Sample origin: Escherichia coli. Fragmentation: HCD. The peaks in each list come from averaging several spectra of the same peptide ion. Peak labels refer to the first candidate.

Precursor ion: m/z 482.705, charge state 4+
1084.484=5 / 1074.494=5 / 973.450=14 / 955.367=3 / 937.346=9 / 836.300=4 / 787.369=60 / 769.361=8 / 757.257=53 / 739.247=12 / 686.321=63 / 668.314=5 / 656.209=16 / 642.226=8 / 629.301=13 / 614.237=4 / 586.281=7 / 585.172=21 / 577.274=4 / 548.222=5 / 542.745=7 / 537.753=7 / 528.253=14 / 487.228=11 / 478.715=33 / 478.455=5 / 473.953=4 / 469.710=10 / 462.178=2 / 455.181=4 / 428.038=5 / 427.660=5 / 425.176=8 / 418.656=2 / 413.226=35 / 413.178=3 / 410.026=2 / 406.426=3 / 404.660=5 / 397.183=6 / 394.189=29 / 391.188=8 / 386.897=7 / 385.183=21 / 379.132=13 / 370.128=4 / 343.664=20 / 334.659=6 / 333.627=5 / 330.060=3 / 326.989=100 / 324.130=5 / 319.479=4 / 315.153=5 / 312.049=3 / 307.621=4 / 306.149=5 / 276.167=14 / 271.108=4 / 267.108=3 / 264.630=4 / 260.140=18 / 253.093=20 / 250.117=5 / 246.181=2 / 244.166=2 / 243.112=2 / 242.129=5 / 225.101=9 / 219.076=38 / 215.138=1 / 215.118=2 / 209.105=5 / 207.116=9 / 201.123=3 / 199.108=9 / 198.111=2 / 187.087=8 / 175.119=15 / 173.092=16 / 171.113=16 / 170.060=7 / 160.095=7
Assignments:
y6: 686.321
y7: 787.369
b7: 757.257
y3: 413.226
y8-NH3^2: 478.715
y7^2: 394.189
y7-H2O^2: 385.183
int(DH): 253.093
y6^2: 343.664
b2: 173.092
int(PT-CO): 171.113
y1: 175.119
y2: 276.167
y4: 528.253
y8: 973.450
b7^2: 379.132
y5: 629.301
b7-H2O: 739.247
y8^2: 487.228
y3^2: 207.116
int(PT): 199.108
b9-H2O: 937.346
int(DH-CO): 225.101
y7-H2O: 769.361
y10^3: 391.188
b4: 425.176
b6: 642.226
y10^2: 586.281
y9^2: 537.753
y6-H2O^2: 334.659
a4: 397.183
y5-H2O^2: 306.149
y5^2: 315.153
y9: 1074.494
y6-H2O: 668.314
int(ADH): 324.130
b8^2: 427.660
b8-H2O: 836.300
y10-H2O^2: 577.274
b7-H2O^2: 370.128
y4^2: 264.630
a6: 614.237
b9: 955.367
y3-H2O^2: 198.111
b8-H2O^2: 418.656
First choice: TADHGC[Carbamidomethyl]DPTWTGTDHTR
Assignment confidence: 0.99
Competing matches: n/a
Calculated monoisotopic mass: 1926.7915 Da
Cleavages seen: 13 of 16
Protein match: Phosphopentomutase (deoB, P0A6K6)
Taxon: Escherichia coli